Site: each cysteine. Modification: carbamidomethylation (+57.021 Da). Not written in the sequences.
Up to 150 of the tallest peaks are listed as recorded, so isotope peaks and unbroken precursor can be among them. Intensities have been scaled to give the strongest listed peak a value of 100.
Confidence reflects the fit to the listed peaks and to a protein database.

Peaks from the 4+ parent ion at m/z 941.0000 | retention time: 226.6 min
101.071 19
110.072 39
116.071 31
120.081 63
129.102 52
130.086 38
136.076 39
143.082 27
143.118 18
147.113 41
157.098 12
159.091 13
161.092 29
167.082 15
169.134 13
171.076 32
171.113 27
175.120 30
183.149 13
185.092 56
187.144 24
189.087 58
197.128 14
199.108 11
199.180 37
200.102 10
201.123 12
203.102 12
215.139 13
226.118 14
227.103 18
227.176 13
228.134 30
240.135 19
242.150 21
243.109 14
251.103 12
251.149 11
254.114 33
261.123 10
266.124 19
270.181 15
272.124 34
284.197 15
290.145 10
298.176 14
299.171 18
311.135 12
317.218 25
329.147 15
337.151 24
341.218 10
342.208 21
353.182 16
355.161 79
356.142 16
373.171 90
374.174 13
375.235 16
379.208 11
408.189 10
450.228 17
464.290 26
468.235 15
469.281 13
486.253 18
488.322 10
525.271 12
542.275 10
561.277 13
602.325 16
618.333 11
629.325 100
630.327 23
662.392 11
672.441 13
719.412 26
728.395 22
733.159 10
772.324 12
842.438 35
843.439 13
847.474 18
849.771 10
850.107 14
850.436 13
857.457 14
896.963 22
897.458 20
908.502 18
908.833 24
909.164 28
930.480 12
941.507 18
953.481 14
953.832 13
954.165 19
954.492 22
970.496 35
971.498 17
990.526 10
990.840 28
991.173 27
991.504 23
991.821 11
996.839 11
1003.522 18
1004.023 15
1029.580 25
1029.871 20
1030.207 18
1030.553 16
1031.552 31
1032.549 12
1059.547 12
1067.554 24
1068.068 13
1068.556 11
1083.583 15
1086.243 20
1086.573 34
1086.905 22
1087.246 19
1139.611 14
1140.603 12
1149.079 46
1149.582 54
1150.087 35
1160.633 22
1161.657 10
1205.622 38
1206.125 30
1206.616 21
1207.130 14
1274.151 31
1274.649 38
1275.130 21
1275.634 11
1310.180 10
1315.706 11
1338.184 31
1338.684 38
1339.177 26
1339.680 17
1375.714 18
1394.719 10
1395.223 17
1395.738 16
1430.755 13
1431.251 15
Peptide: STTTIGLVQALGAHLYQNVFACVRQPSQGPTFGIK isolated at M+1
Conf.: 90%
Calculated mass: 3758.9566 Da | Taxon: Homo sapiens | Precursor neutral mass: 3759.971 Da (M+1 peak) | Order not fixed by the main ion series: S1-T2, T3-I5, G6-Q9, G12-A13, N18-V19, F20-V23, R24-Q25, P26-S27, P30-T31, G33-I34
Labelled peaks:
101.071 → imm Q
110.072 → imm H
120.081 → imm F
129.102 → y1-H2O
130.086 → y1-NH3
136.076 → imm Y
147.113 → y1
161.092 → a2
171.076 → b2-H2O
189.087 → b2
242.150 → ALG internal
266.124 → GAH internal
270.181 → GLV internal
272.124 → b3-H2O
284.197 → IGL internal
299.171 → VQA internal
317.218 → y3
341.218 → LVQ internal
373.171 → b4-H2O
374.174 → b4-H2O 13C
379.208 → LGAH internal
464.290 → y4
486.253 → b5-H2O
542.275 → HLYQ internal
662.392 → y6
719.412 → y7
847.474 → y8
849.771 → y22³⁺
850.107 → y22³⁺ 13C
850.436 → y22³⁺ 13C2
896.963 → y16²⁺
897.458 → y16²⁺ 13C
953.832 → y26³⁺
954.165 → y26³⁺ 13C
954.492 → y26³⁺ 13C2
1003.522 → y18²⁺
1004.023 → y18²⁺ 13C
1031.552 → y10
1032.549 → y10 13C
1067.554 → y19²⁺
1086.243 → y30³⁺
1086.573 → y30³⁺ 13C
1086.905 → y30³⁺ 13C2
1087.246 → y30³⁺ 13C3
1149.079 → y20²⁺
1149.582 → y20²⁺ 13C
1150.087 → y20²⁺ 13C2
1205.622 → y21²⁺
1206.125 → y21²⁺ 13C
1206.616 → y21²⁺ 13C2
1274.151 → y22²⁺
1274.649 → y22²⁺ 13C
1315.706 → y12
1338.184 → y24²⁺
1338.684 → y24²⁺ 13C
1339.177 → y24²⁺ 13C2
1339.680 → y24²⁺ 13C3
1394.719 → y25²⁺
1395.223 → y25²⁺ 13C

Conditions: Sampled organism(s): Homo sapiens. The sample: material: primary fibroblasts; treatment: untreated control; extract: nuclear protein fraction; method: LC-MS/MS Q Exactive, data-dependent, label-free. The protease used was trypsin. The fragments were produced by HCD.